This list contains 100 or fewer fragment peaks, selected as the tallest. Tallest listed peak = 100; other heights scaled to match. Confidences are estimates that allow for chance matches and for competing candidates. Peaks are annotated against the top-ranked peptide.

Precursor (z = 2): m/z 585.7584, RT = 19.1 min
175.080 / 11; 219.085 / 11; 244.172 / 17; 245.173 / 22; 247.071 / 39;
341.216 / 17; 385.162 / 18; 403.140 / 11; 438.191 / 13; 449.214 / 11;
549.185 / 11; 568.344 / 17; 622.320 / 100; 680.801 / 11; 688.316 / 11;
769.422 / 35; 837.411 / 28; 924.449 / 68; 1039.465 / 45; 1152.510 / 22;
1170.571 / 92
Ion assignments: y_6 at 622.320; y_8 at 837.411; y_9 at 924.449; y_10 at 1039.465; b_2 at 247.071
Top candidate: MDSSQPSGSFK
How sure: high, 90%
Runners-up: -
Modifications: none
Calculated monoisotopic mass: 1169.5023 Da
Matched intensity: 46%
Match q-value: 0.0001
Protein: L-serine dehydratase/L-threonine deaminase (Sds, Q8VBT2)
Protein positions: 31-41
Organism: Mus musculus
Precursor neutral mass: 1169.502 Da

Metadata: This sample is of Mus musculus origin. Experimental condition: material: liver. Proteins were proteolysed with trypsin. The experiment used TripleTOF 5600 as its mass spectrometer.